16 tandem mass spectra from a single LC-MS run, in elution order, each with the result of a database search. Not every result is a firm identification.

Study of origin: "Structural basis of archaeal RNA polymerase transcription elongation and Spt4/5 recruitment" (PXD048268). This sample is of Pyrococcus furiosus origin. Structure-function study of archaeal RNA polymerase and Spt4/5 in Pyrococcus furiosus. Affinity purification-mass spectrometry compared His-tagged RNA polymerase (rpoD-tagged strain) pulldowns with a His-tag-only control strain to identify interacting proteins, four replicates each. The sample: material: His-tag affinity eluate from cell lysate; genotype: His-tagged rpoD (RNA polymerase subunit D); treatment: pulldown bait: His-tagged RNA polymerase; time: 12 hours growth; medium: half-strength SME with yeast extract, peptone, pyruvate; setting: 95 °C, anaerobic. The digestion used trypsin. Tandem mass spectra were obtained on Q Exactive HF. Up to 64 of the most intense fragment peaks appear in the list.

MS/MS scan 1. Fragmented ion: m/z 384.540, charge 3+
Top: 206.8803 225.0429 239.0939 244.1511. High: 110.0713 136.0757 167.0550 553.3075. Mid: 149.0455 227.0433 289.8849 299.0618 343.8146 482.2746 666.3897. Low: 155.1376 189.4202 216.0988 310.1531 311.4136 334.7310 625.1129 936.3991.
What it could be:
- INEEIATHPK | 90%
Explained intensity: 17%; Residues the ladder does not order: I1-E4, T7-K10
Peak annotations: 110.0713 is imm(H) | 482.2746 is y4 | 553.3075 is y5 | 666.3897 is y6

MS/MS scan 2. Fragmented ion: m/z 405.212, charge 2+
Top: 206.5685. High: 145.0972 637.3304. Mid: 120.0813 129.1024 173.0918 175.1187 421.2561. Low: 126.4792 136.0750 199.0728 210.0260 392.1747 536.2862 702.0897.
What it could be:
- TATDFVR | 98%
Explained intensity: 54%; Residues the ladder does not order: T1-A2, F5-V6
Peak annotations: 120.0813 is imm(F) | 145.0972 is a2 | 173.0918 is b2 | 175.1187 is y1 | 421.2561 is y3 | 536.2862 is y4 | 637.3304 is y5

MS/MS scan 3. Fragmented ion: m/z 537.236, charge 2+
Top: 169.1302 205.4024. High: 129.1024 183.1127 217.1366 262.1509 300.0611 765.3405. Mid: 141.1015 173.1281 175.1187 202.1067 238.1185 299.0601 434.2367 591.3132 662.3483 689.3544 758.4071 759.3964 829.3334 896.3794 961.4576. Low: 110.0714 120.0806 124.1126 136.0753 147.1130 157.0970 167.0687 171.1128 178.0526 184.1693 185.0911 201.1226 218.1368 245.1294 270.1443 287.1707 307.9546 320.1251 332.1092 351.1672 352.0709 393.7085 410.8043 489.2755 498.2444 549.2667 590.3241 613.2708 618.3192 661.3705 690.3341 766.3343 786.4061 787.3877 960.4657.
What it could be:
- IMSEDFGM(ox)K | 90%
Explained intensity: 24%; Residues the ladder does not order: I1-M2, S3-E4, G7-M8
Peak annotations: 120.0806 is imm(F) | 129.1024 is y1-H2O | 147.1130 is y1 | 217.1366 is a2 | 245.1294 is b2 | 287.1707 is y3-CH4SO | 351.1672 is y3 | 434.2367 is y4-CH4SO | 498.2444 is y4 | 549.2667 is y5-CH4SO | 613.2708 is y5 | 765.3405 is y7-CH4SO | 829.3334 is y7 | 896.3794 is y8-CH4SO

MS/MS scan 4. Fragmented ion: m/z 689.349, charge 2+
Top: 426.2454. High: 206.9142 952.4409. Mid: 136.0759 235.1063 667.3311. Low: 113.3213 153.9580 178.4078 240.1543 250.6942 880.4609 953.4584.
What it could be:
- YATPTRFDGPPR | 60%
- something unlisted | 40%
Peak annotations: 136.0759 is imm(Y) | 235.1063 is b2 | 426.2454 is y4 | 952.4409 is b8

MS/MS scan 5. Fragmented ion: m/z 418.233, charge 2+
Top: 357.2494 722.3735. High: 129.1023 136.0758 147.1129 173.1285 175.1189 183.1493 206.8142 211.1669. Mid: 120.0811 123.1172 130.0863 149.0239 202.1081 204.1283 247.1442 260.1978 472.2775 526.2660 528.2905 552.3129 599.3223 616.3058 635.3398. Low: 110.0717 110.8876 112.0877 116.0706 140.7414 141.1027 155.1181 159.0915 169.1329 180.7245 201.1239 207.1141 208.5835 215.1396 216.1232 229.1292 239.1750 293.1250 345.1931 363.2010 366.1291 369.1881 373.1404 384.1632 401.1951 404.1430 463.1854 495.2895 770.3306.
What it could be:
- ISYDPIK | 99%
Explained intensity: 48%; Residues the ladder does not order: none
Peak annotations: 129.1023 is y1-H2O | 130.0863 is y1-NH3 | 136.0758 is imm(Y) | 147.1129 is y1 | 173.1285 is a2 | 201.1239 is b2 | 260.1978 is y2 | 357.2494 is y3 | 366.1291 is internal SYD | 463.1854 is internal SYDP | 472.2775 is y4 | 635.3398 is y5 | 722.3735 is y6

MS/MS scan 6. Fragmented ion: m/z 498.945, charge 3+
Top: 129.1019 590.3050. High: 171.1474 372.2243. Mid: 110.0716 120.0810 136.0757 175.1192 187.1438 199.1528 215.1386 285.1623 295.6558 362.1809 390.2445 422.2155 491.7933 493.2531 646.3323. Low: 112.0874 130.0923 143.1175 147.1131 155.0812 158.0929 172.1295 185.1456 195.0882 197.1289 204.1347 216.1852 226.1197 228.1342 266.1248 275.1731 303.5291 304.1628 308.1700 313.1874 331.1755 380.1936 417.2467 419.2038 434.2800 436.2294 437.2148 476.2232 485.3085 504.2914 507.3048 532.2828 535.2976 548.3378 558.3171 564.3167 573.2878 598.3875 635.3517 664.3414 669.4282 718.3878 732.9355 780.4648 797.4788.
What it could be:
- EIHGINIKPGGFGR | 99%
Explained intensity: 41%; Residues the ladder does not order: E1-H3, I5-N6, I7-K8, G11-G13
Peak annotations: 110.0716 is imm(H) | 112.0874 is imm(R-NH3) | 120.0810 is imm(F) | 158.0929 is y1-NH3 | 175.1192 is y1 | 215.1386 is a2 | 295.6558 is y6++ | 308.1700 is internal IHG | 362.1809 is b3-H2O | 380.1936 is b3 | 419.2038 is b4-H2O | 422.2155 is internal HGIN | 436.2294 is y4 | 437.2148 is b4 | 476.2232 is y5-NH3 | 493.2531 is y5 | 532.2828 is b5-H2O | 558.3171 is y11++ | 590.3050 is y6 | 646.3323 is b6-H2O | 664.3414 is b6

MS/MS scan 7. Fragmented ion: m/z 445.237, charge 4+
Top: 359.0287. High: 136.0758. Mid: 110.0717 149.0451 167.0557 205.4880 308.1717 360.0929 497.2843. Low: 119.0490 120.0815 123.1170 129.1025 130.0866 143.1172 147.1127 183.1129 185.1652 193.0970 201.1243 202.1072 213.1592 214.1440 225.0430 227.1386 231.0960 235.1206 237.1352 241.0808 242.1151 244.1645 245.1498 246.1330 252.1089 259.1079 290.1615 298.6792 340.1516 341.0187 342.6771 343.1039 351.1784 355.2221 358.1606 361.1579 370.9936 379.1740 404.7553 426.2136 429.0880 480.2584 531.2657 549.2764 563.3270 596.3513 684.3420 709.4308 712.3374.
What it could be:
- GLHPSGYEEVLVHNVK | 99%
Explained intensity: 38%; Residues the ladder does not order: G1-H3, P4-G6, H13-V15
Peak annotations: 110.0717 is imm(H) | 129.1025 is y1-H2O | 130.0866 is y1-NH3 | 136.0758 is imm(Y) | 143.1172 is a2 | 147.1127 is y1 | 242.1151 is internal PSG | 290.1615 is b3-H2O | 298.6792 is y5++ | 308.1717 is b3 | 340.1516 is internal EEV-H2O | 351.1784 is internal VHN | 355.2221 is y6++ | 358.1606 is internal EEV | 379.1740 is internal HPSG | 404.7553 is y7++ | 480.2584 is y4-NH3 | 497.2843 is y4 | 531.2657 is b6-H2O | 549.2764 is b6 | 596.3513 is y5 | 684.3420 is a7 | 709.4308 is y6 | 712.3374 is b7

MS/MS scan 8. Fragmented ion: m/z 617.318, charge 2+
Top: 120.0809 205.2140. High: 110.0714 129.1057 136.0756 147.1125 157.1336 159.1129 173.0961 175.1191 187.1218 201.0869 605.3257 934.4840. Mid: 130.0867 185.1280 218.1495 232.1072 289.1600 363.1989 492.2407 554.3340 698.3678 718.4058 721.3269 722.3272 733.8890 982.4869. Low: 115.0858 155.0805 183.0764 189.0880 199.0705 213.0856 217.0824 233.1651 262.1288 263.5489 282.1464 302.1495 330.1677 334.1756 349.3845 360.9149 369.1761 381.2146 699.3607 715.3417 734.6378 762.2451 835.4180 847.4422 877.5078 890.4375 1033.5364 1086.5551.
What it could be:
- EAVSEILETSR | 99%
Explained intensity: 22%; Residues the ladder does not order: E1-A2, S4-E5, T9-S10
Peak annotations: 175.1191 is y1 | 183.0764 is b2-H2O | 201.0869 is b2 | 282.1464 is b3-H2O | 330.1677 is internal SEI | 363.1989 is y3 | 369.1761 is b4-H2O | 492.2407 is y4 | 605.3257 is y5 | 718.4058 is y6 | 934.4840 is y8

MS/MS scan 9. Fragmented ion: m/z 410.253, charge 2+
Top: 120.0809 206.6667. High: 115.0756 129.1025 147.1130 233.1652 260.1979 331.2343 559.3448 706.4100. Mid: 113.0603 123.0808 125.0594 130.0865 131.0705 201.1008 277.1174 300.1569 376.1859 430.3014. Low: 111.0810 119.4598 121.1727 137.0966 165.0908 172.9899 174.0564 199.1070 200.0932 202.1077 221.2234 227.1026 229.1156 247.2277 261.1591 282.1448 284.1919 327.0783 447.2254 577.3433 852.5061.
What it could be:
- IFEVALK | 99%
Explained intensity: 59%; Residues the ladder does not order: none
Peak annotations: 120.0809 is imm(F) | 129.1025 is y1-H2O | 130.0865 is y1-NH3 | 147.1130 is y1 | 233.1652 is a2 | 260.1979 is y2 | 261.1591 is b2 | 277.1174 is internal FE | 282.1448 is internal EVA-H2O | 300.1569 is internal EVA | 331.2343 is y3 | 376.1859 is internal FEV | 430.3014 is y4 | 447.2254 is internal FEVA | 559.3448 is y5 | 706.4100 is y6

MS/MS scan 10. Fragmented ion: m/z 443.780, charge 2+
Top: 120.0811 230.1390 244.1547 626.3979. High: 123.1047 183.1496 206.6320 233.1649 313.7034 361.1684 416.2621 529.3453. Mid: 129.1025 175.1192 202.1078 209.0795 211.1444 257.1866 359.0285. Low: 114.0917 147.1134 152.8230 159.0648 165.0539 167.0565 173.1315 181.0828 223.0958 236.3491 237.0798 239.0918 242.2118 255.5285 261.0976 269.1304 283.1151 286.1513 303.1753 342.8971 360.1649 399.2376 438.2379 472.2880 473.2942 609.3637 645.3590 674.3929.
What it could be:
- FIPIIQR | 98%
Explained intensity: 49%; Residues the ladder does not order: F1-I2
Peak annotations: 120.0811 is imm(F) | 175.1192 is y1 | 183.1496 is internal IP-CO | 211.1444 is internal IP | 233.1649 is a2 | 286.1513 is y2-NH3 | 303.1753 is y2 | 313.7034 is y5++ | 399.2376 is y3-NH3 | 416.2621 is y3 | 529.3453 is y4 | 626.3979 is y5

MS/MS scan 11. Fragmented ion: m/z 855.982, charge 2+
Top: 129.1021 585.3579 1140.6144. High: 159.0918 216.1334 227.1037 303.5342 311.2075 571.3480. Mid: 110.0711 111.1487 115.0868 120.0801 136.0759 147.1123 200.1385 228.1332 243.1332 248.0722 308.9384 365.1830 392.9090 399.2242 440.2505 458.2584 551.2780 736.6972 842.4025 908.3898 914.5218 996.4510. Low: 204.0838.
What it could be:
- SKLELPELSEPEIVK | 90%
Explained intensity: 62%; Residues the ladder does not order: S1-K2, L3-E4, P6-E7, L8-E10, P11-V14
Peak annotations: 129.1021 is y1-H2O | 147.1123 is y1 | 216.1334 is b2 | 227.1037 is internal PE | 243.1332 is internal LE | 311.2075 is b3-H2O | 399.2242 is b7++ | 440.2505 is b4-H2O | 458.2584 is b4 | 571.3480 is b5 | 585.3579 is y5 | 914.5218 is y8 | 1140.6144 is y10

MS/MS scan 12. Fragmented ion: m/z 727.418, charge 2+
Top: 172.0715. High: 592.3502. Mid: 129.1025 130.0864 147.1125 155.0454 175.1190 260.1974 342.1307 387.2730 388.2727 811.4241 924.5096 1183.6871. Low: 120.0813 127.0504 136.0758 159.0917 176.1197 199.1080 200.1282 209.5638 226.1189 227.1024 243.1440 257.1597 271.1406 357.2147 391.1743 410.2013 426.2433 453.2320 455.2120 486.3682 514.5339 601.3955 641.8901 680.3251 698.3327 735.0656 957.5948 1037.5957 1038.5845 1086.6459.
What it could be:
- GNVPEDIKDIILK | 99%
Explained intensity: 68%; Residues the ladder does not order: G1-N2, D6-K8
Peak annotations: 129.1025 is y1-H2O | 130.0864 is y1-NH3 | 147.1125 is y1 | 155.0454 is b2-NH3 | 172.0715 is b2 | 199.1080 is internal PE-CO | 227.1024 is internal PE | 243.1440 is a3 | 260.1974 is y2 | 271.1406 is b3 | 342.1307 is internal PED | 357.2147 is internal DIK | 455.2120 is internal PEDI | 486.3682 is y4 | 592.3502 is y10++ | 601.3955 is y5 | 641.8901 is y11++ | 698.3327 is internal PEDIKD | 957.5948 is y8 | 1086.6459 is y9 | 1183.6871 is y10

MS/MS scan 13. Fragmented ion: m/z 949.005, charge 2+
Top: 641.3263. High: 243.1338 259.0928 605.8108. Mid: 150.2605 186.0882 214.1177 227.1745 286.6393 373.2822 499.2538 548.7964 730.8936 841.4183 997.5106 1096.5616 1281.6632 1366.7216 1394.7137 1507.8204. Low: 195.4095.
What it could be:
- VTSRPGQDGVVNAILLEE | 90%
Explained intensity: 83%; Residues the ladder does not order: V1-D8, G9-V10, L16-E18
Peak annotations: 186.0882 is internal GQ | 214.1177 is internal VN | 227.1745 is internal IL | 243.1338 is internal LE | 259.0928 is y2-H2O | 499.2538 is b10++ | 548.7964 is b11++ | 605.8108 is b12++ | 641.3263 is b13++ | 841.4183 is b8 | 997.5106 is b10 | 1096.5616 is b11 | 1281.6632 is b13 | 1394.7137 is b14 | 1507.8204 is b15

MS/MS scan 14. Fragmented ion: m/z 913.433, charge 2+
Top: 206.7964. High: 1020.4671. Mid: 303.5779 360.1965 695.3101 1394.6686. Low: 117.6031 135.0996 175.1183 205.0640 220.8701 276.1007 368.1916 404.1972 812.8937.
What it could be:
- M(ox)GAGVFGGIPLDGYDNAR | 90%
Explained intensity: 47%; Residues the ladder does not order: M1-G2, G4-V5, F6-I9, P10-D12, G13-D15, N16-A17
Peak annotations: 175.1183 is y1 | 205.0640 is b2 | 276.1007 is b3 | 360.1965 is y3 | 368.1916 is b5-CH4SO | 695.3101 is y6 | 1020.4671 is y9 | 1394.6686 is y13

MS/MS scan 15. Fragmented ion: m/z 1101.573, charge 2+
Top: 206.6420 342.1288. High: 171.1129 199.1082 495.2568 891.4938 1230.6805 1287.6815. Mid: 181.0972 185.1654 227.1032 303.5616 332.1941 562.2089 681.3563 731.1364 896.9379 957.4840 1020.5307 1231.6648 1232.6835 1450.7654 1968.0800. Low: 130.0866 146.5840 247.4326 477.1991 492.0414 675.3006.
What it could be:
- VIPTPEDYGPLEPISVYGGAK | 90%
Explained intensity: 50%; Residues the ladder does not order: V1-D7, P10-L11, P13-I14, S15-V16, G18-K21
Peak annotations: 130.0866 is y1-NH3 | 185.1654 is a2 | 332.1941 is y4 | 342.1288 is internal PED | 495.2568 is y5 | 681.3563 is y7 | 891.4938 is y9 | 1020.5307 is y10 | 1230.6805 is y12 | 1287.6815 is y13 | 1450.7654 is y14

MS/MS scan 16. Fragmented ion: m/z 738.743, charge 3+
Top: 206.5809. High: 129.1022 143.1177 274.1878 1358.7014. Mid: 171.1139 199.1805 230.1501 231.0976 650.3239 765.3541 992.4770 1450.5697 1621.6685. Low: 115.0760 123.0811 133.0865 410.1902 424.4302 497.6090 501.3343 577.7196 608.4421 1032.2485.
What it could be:
- GITELITKPGLVNLDFNDVR | 90%
Explained intensity: 36%; Residues the ladder does not order: G1-I2, T3-K8, P9-V12, N13-L14, F16-D18, V19-R20
Peak annotations: 143.1177 is a2 | 171.1139 is b2 | 274.1878 is y2 | 650.3239 is y5 | 765.3541 is y6 | 992.4770 is y8 | 1358.7014 is y12